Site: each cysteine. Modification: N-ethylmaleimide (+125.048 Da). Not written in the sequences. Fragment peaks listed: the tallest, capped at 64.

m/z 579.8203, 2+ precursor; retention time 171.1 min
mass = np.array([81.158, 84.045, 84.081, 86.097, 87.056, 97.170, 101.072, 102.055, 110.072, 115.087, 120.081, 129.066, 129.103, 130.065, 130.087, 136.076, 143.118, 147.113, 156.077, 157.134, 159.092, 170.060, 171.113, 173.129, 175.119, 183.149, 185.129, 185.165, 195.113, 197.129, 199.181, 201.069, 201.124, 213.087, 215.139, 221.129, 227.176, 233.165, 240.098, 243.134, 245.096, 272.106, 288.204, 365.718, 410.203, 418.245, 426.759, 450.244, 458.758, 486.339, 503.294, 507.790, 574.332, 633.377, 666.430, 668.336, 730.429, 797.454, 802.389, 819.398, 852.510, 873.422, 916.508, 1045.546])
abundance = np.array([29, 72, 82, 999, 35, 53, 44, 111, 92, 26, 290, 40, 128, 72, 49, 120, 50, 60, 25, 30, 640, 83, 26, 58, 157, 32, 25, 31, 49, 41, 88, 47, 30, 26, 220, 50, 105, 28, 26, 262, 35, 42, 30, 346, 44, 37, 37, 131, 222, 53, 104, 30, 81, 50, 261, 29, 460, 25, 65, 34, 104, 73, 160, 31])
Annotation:
- 84.05: immonium E-H2O
- 86.10: immonium L/I
- 102.06: immonium E
- 159.09: immonium W
- 175.12: y1
- 215.14: a2
- 243.13: b2
- 245.10: int(PM[+15.9949])
- 288.20: y2
- 365.72: y6(2+)
- 426.76: y7-CH4SO(2+)
- 450.24: y7-NH3(2+)
- 458.76: y7(2+)
- 486.34: y4
- 633.38: y5
- 666.43: y6-CH4SO
- 730.43: y6
- 852.51: y7-CH4SO
- 916.51: y7
- 1045.55: y8
Top candidate: IEWPM[+15.9949]VVLR (secure, 99%)
PTMs: oxidation on M5
Molecular formula: C54H87N13O13S
Calculated monoisotopic mass: 1157.6267 Da
Precursor error: -0.6 ppm
Cleavages seen: 7 of 8
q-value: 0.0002
Source protein: Nuclear pore complex protein Nup88 (mbo, Q9GYU8)
Location: 244-252
Measured neutral mass: 1157.626 Da

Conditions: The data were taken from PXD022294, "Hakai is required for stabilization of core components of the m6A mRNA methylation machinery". The analysed material came from Drosophila melanogaster. Digestion: trypsin. Instrument: Q Exactive Plus, HCD.